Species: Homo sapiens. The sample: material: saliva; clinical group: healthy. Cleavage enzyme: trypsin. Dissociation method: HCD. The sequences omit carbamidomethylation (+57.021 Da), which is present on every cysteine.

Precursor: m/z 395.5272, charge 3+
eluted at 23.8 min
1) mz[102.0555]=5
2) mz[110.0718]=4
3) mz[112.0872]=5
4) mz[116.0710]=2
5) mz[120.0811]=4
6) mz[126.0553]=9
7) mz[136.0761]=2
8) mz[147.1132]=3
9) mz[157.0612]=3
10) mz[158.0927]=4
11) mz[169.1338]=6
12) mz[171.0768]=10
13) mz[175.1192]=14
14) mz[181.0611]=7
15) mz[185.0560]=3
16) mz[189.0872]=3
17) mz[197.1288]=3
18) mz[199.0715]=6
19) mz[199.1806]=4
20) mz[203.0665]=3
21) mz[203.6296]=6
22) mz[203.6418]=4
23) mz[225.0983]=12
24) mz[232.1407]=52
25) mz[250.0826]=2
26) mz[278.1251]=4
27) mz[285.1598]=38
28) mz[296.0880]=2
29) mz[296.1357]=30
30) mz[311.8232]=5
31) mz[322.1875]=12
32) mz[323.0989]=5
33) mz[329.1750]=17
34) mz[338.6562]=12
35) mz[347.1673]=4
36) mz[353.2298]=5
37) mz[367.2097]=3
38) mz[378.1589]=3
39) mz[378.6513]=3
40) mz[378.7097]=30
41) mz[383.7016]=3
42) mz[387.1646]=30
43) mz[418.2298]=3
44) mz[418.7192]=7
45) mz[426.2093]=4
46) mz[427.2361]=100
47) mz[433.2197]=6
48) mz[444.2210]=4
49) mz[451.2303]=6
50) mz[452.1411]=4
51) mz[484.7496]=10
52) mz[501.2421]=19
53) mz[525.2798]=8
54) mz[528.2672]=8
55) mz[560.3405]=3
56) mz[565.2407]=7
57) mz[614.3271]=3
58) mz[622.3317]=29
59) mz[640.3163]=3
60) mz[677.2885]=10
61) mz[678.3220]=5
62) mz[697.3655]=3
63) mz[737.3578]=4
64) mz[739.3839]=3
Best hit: ESDPVRGPDGR
Certainty: firm
Theoretical neutral mass: 1183.5582 Da
Explained intensity: 62%
Species: Homo sapiens
Observed mass: 1183.560 Da
Order taken from the database: none
Marked peaks:
175.1192	y1
232.1407	y2
347.1673	y3
444.2210	y4
501.2421	y5
329.1750	y6²⁺
378.7097	y7²⁺
427.2361	y8²⁺
285.1598	y8³⁺
484.7496	y9²⁺
528.2672	y10²⁺
158.0927	y1-NH3
426.2093	y4-H2O
640.3163	y6-NH3
739.3839	y7-NH3
418.2298	y8-H2O²⁺
418.7192	y8-NH3²⁺
199.0715	b2-H2O
102.0555	a1
189.0872	a2
169.1338	int(PV-CO)
185.0560	int(SD-H2O)
197.1288	int(PV)
203.0665	int(SD)
353.2298	int(PVR)
622.3317	int(PVRGPD)
112.0872	R-NH3 immonium